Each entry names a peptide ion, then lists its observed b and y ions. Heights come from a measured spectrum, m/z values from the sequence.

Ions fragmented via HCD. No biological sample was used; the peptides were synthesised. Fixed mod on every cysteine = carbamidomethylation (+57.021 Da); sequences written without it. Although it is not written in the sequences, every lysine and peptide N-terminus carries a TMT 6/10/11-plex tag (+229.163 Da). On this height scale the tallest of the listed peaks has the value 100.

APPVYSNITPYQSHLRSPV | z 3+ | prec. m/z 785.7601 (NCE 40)
215.139: 9 (y2)
301.207: 42 (b1)
302.171: 3 (y3)
398.260: 16 (b2)
458.272: 8 (y4)
571.356: 8 (y5)
592.315: 7 (y10^2)
594.381: 100 (b4)
708.415: 8 (y6)
757.445: 24 (b5)
795.447: 16 (y7)
844.477: 15 (b6)
923.506: 10 (y8)
958.520: 28 (b7)
1071.604: 4 (b8)
1086.569: 6 (y9)
1183.622: 52 (y10)
1284.670: 10 (y11)

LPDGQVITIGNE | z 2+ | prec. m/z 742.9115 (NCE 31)
148.060: 14 (y1)
262.103: 29 (y2)
319.125: 29 (y3)
343.254: 21 (b1)
432.209: 21 (y4)
533.257: 14 (y5)
555.334: 14 (b3)
612.355: 7 (b4)
740.414: 100 (b5)
839.482: 86 (b6)
952.567: 57 (b7)
1053.614: 36 (b8)
1166.698: 7 (b9)
1223.720: 7 (b10)

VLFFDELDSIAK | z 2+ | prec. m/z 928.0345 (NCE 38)
329.239: 100 (b1)
376.276: 50 (y1)
442.323: 67 (b2)
447.313: 46 (y2)
560.397: 10 (y3)
589.391: 32 (b3)
647.429: 45 (y4)
736.460: 9 (b4)
762.456: 12 (y5)
851.486: 26 (b5)
875.540: 8 (y6)
980.529: 13 (b6)
1004.583: 12 (y7)
1093.613: 5 (b7)
1119.609: 8 (y8)
1208.640: 15 (b8)
1266.678: 9 (y9)
1295.672: 7 (b9)
1408.756: 2 (b10)
1413.746: 7 (y10)
1479.793: 2 (b11)
1526.830: 6 (y11)

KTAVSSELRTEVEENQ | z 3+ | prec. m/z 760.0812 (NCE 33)
147.076: 83 (y1)
261.119: 52 (y2)
294.218: 10 (b1^2)
344.742: 13 (b2^2)
380.260: 74 (b3^2)
390.162: 6 (y3)
429.794: 54 (b4^2)
473.310: 26 (b5^2)
516.826: 13 (b6^2)
519.205: 4 (y4)
581.348: 52 (b7^2)
587.428: 7 (b1)
637.890: 16 (b8^2)
715.940: 13 (b9^2)
766.464: 4 (b10^2)
830.985: 49 (b11^2)
858.581: 7 (b4)
880.520: 41 (b12^2)
945.041: 64 (b13^2)
1009.562: 100 (b14^2)
1066.584: 77 (b15^2)
1117.548: 10 (y9)
1420.655: 9 (y12)

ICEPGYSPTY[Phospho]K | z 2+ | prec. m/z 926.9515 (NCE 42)
343.254: 100 (b1)
376.276: 63 (y1)
503.285: 66 (b2)
619.305: 18 (y2)
632.328: 59 (b3)
720.353: 12 (y3)
729.380: 8 (b4)
786.402: 22 (b5)
817.406: 49 (y4)
904.438: 19 (y5)
949.465: 14 (b6)
1036.497: 13 (b7)
1067.501: 5 (y6)
1221.575: 11 (y8)

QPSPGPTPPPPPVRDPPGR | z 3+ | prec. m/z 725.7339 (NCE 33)
175.119: 2 (y1)
358.229: 23 (b1)
426.246: 100 (y4)
542.314: 5 (b3)
592.830: 1 (y11^2)
641.357: 7 (y12^2)
696.388: 3 (b5)
817.444: 3 (y16^2)
817.964: 2 (b14^2)
875.478: 98 (b15^2)
894.488: 7 (b7)
909.487: 11 (y18^2)

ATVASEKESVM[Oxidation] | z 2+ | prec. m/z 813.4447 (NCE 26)
166.053: 2 (y1)
265.122: 1 (y2)
301.207: 10 (b1)
352.154: 1 (y3)
402.255: 8 (b2)
481.196: 1 (y4)
501.323: 12 (b3)
572.361: 10 (b4)
573.350: 8 (b7^2)
637.871: 27 (b8^2)
659.393: 4 (b5)
681.387: 26 (b9^2)
730.922: 100 (b10^2)
788.435: 9 (b6)
838.454: 7 (y5)
967.497: 2 (y6)
1054.529: 6 (y7)
1125.566: 9 (y8)
1145.693: 2 (b7)
1274.736: 2 (b8)
1325.682: 7 (y10)

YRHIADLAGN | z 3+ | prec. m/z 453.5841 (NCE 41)
133.061: 19 (y1)
190.082: 4 (y2)
275.171: 2 (b2^2)
343.700: 6 (b3^2)
393.234: 2 (b1)
400.242: 5 (b4^2)
435.761: 7 (b5^2)
493.274: 100 (b6^2)
549.335: 5 (b2)
549.817: 4 (b7^2)
585.335: 1 (b8^2)
686.394: 2 (b3)
985.542: 6 (b6)

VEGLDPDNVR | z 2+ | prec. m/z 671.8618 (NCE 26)
175.119: 5 (y1)
274.187: 1 (y2)
329.239: 7 (b1)
388.230: 18 (y3)
458.281: 6 (b2)
515.303: 1 (b3)
600.310: 100 (y5)
628.387: 3 (b4)
743.414: 96 (b5)
885.442: 3 (y8)
955.493: 10 (b7)
1014.485: 4 (y9)
1069.536: 2 (b8)
1168.605: 2 (b9)

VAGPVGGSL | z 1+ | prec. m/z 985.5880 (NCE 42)
132.102: 2 (y1)
219.134: 5 (y2)
329.239: 100 (b1)
333.177: 1 (y4)
400.276: 61 (b2)
457.297: 63 (b3)
529.298: 3 (y6)
554.350: 8 (b4)
653.418: 7 (b5)
710.440: 5 (b6)
767.461: 2 (b7)

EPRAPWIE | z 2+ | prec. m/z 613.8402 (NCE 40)
148.060: 12 (y1)
261.145: 19 (y2)
342.206: 9 (b4^2)
359.213: 100 (b1)
390.732: 10 (b5^2)
447.224: 4 (y3)
483.772: 53 (b6^2)
540.314: 11 (b7^2)
544.277: 16 (y4)
612.367: 11 (b3)
683.404: 4 (b4)
780.457: 2 (b5)
868.468: 96 (y7)
966.536: 9 (b6)

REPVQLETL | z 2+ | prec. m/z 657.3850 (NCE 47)
132.102: 20 (y1)
233.150: 23 (y2)
356.221: 24 (b4^2)
362.192: 1 (y3)
386.271: 28 (b1)
420.250: 100 (b5^2)
476.793: 11 (b6^2)
515.314: 16 (b2)
541.314: 9 (b7^2)
612.367: 5 (b3)
711.435: 23 (b4)
839.494: 24 (b5)
952.578: 2 (b6)
1081.620: 2 (b7)

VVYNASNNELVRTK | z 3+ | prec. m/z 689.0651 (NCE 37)
317.216: 3 (y3^2)
329.239: 100 (b1)
366.750: 4 (y4^2)
376.276: 34 (y1)
423.292: 43 (y5^2)
428.307: 73 (b2)
477.323: 45 (y2)
487.813: 7 (y6^2)
544.835: 10 (y7^2)
591.370: 33 (b3)
601.856: 6 (y8^2)
633.424: 12 (y3)
645.372: 12 (y9^2)
680.891: 28 (y10^2)
705.413: 35 (b4)
732.493: 8 (y4)
737.912: 37 (y11^2)
776.450: 29 (b5)
794.936: 8 (b12^2)
819.444: 63 (y12^2)
845.460: 5 (b13^2)
863.482: 15 (b6)
868.978: 99 (y13^2)
974.620: 6 (y6)
977.525: 8 (b7)
1088.662: 4 (y7)
1091.568: 4 (b8)
1202.705: 4 (y8)
1220.611: 7 (b9)
1289.737: 7 (y9)
1360.775: 3 (y10)